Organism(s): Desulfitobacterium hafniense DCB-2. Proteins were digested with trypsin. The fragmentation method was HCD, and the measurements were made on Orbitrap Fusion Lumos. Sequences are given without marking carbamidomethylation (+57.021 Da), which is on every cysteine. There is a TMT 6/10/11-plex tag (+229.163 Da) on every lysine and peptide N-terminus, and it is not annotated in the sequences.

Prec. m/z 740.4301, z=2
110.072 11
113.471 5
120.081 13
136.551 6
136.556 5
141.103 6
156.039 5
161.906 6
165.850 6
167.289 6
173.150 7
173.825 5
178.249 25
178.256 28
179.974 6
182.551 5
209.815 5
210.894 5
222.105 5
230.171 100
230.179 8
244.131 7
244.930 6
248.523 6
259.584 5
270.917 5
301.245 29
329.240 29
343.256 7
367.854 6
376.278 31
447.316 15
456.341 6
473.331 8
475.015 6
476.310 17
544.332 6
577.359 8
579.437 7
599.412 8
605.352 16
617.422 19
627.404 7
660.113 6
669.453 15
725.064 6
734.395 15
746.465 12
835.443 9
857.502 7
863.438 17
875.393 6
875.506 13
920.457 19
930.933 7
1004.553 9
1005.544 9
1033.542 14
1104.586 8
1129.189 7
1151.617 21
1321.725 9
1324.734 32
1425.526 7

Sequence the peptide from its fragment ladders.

The neutral mass of the precursor (m/z 740.4301, 2+) is 1478.846 Da.

y series, read from the C-terminus, beginning at water plus a proton (19.018):
y1 376.278: +357.260 = K(+229.16)
y2 447.316: +71.038 = A
y4 617.422: +170.106 = perhaps A + V, or G + L/I (order unknown)
y5 746.465: +129.043 = E
y6 875.506: +129.041 = E
y7 1004.553: +129.047 = E
y8 1151.617: +147.064 = F
Beyond the last y ion, up to the whole peptide (MH+): 328.24 = V with the terminal +229.16

b series | from N-terminus | start H+ (1.007):
b1 329.240: +328.233 = V with the terminal +229.16
b2 476.310: +147.070 = F
b3 605.352: +129.042 = E
b4 734.395: +129.043 = E
b5 863.438: +129.043 = E
b6 920.457: +57.019 = G
b7 1033.542: +113.085 = L/I
b8 1104.586: +71.044 = A
Delta (MH+ - H2O - last b): 357.26 = K(+229.16)

Result: VFEEEGLAK, 1478.839 Da (calculated). The masses do not tell L from I, so that choice is not read from the ladders.

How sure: confident
Marked peaks: 376.278 = y1, 447.316 = y2, 617.422 = y4, 746.465 = y5, 875.506 = y6, 1004.553 = y7, 1151.617 = y8, 329.240 = b1, 476.310 = b2, 605.352 = b3, 734.395 = b4, 863.438 = b5, 920.457 = b6, 1033.542 = b7, 1104.586 = b8, 599.412 = y4-H2O, 857.502 = y6-H2O, 301.245 = a1, 577.359 = a3, 835.443 = a5, 1005.544 = a7, 120.081 = imm F, 230.171 = intact tag